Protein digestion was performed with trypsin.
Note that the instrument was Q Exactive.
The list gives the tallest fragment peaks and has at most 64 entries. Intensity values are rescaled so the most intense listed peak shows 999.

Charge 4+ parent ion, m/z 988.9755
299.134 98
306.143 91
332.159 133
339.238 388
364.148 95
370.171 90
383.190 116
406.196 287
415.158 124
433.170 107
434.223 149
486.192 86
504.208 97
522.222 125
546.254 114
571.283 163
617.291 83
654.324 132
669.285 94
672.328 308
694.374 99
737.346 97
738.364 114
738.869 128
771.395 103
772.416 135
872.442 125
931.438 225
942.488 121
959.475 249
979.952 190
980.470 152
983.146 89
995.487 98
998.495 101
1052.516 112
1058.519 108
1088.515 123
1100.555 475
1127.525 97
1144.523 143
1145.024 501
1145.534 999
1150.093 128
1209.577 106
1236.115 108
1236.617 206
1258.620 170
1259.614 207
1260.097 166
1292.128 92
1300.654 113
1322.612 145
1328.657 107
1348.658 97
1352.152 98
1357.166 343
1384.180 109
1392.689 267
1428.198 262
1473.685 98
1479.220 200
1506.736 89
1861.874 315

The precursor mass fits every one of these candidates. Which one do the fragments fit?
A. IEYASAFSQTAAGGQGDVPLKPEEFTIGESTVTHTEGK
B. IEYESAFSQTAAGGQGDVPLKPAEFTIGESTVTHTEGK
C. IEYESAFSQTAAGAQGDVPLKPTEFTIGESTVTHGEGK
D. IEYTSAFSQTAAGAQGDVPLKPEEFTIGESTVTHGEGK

Option A: IEYASAFSQTAAGGQGDVPLKPEEFTIGESTVTHTEGK.

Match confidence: 90%
Peaks accounted for: [(306.143, "internal-SAF"), (339.238, "internal-PLK"), (364.148, "internal-EYA"), (406.196, "b3"), (434.223, "y4"), (546.254, "b5-H2O"), (571.283, "y5"), (617.291, "b6-H2O"), (654.324, "y6-H2O"), (672.328, "y6"), (694.374, "internal-PLKPEE"), (771.395, "y7"), (872.442, "y8"), (931.438, "y17++"), (959.475, "y9"), (995.487, "y18++"), (1088.515, "y10"), (1100.555, "y20++"), (1127.525, "y11-H2O"), (1145.534, "y11"), (1150.093, "y21++"), (1236.115, "y23++"), (1236.617, "y23++ M+1"), (1258.620, "y12"), (1259.614, "y12 M+1"), (1328.657, "y25++"), (1348.658, "y26-NH3++"), (1357.166, "y26++"), (1384.180, "y27-NH3++"), (1392.689, "y27++"), (1428.198, "y28++"), (1506.736, "y14"), (1861.874, "y17")]